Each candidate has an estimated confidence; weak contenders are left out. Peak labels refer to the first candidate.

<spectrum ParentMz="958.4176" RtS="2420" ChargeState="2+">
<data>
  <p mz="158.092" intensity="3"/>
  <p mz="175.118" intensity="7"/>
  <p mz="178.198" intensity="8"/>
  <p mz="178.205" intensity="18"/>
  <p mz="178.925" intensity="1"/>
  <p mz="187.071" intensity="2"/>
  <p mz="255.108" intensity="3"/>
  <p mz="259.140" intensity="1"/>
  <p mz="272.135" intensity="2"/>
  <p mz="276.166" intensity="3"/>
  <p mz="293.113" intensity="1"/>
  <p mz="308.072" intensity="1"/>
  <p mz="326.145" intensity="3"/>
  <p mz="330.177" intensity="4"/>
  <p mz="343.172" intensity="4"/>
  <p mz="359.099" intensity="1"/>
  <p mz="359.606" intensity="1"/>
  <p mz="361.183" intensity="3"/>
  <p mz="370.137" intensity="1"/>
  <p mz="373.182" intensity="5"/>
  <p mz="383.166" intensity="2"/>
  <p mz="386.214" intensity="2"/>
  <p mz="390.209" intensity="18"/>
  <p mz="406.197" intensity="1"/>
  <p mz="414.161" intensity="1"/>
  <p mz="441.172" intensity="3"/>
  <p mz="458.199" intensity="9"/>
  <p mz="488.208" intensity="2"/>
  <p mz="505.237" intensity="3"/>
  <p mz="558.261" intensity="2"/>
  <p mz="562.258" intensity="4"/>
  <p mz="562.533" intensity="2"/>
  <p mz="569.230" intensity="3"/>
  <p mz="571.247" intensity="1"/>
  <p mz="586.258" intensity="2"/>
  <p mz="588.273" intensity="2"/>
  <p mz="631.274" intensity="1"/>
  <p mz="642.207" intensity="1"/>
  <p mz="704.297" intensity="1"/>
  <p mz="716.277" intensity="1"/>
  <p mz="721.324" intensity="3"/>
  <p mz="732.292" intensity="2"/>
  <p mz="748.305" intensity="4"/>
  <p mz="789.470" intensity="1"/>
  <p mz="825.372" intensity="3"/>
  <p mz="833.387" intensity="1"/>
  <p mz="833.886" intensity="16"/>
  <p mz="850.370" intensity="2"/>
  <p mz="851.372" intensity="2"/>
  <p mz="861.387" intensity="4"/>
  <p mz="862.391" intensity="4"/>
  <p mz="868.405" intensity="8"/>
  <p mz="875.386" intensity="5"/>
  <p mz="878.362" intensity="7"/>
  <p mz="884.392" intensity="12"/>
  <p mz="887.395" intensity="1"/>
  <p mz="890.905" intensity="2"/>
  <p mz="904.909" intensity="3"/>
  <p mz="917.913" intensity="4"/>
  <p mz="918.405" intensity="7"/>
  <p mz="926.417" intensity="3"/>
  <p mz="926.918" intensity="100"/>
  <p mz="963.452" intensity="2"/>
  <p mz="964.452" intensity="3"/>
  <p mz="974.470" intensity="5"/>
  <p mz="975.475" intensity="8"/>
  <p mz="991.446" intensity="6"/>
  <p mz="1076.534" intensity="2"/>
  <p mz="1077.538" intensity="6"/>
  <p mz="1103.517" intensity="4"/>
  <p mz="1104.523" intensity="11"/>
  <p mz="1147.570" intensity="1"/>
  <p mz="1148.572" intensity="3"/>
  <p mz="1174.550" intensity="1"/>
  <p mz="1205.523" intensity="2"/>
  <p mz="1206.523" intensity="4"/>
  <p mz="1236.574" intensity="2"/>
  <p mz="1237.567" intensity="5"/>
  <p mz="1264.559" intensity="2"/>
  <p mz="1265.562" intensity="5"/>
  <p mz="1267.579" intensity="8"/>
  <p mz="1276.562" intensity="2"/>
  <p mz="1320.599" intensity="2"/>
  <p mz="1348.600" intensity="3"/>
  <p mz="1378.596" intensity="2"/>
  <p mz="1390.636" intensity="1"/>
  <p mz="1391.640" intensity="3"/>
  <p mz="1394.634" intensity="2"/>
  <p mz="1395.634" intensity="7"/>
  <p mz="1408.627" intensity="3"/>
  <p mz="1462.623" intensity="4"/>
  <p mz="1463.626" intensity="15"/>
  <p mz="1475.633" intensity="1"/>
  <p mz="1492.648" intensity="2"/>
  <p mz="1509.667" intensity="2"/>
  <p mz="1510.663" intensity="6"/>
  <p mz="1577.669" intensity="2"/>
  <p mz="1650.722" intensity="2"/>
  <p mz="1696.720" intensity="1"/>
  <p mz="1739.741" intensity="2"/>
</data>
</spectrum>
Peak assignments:
175.118 → y1 +R
276.166 → y2 +T
390.209 → y3 +N
505.237 → y4 +D
187.071 → b2 +AD
343.172 → b3 +R
458.199 → b4 +D
586.258 → b5 +Q
878.362 → b7 +YE
991.446 → b8 +L
1104.523 → b9 +L
1264.559 → b10 +C[Carbamidomethyl]
158.092 → y1-17
259.140 → y2-17
373.182 → y3-17
488.208 → y4-17
588.273 → y5-64
748.305 → y6-64
861.387 → y7-64
974.470 → y8-64
1103.517 → y9-64
1394.634 → y11-64
1509.667 → y12-64
326.145 → b3-17
441.172 → b4-17
569.230 → b5-17
732.292 → b6-17
1462.623 → b12-64
558.261 → a5
850.370 → a7
963.452 → a8
1076.534 → a9
1236.574 → a10
926.417 → precursor-64^2
851.372 → a7 isotope
862.391 → y7-64 isotope
Peptide matches:
1. ADRDQYELLC[Carbamidomethyl]M[Oxidation]DNTR, 99%
Modified residues: carbamidomethylation on C10 and oxidation on M11
Calculated mass: 1914.8200 Da
Precursor error: +0.3 ppm
Intensity explained: 30%
Bond coverage: 12 of 14
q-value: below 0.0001
Protein: Inhibitor of carbonic anhydrase (Inhca, Q9DBD0)
Species: Mus musculus
Measured neutral mass: 1914.821 Da

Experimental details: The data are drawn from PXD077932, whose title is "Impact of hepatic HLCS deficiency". The sample was sourced from Mus musculus. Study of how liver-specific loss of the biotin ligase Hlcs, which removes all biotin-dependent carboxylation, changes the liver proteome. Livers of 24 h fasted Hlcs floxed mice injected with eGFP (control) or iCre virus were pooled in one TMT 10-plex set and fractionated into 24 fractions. Sample conditions: run type: fraction series; material: liver; genotype: Hlcs floxed; time: 24 h fasted; tmt mix: eGFP-injected control and iCre-injected Hlcs liver knockout; fraction: 23. The protein sample was treated with trypsin for digestion. Instrument = Orbitrap Fusion Lumos; fragmentation = HCD.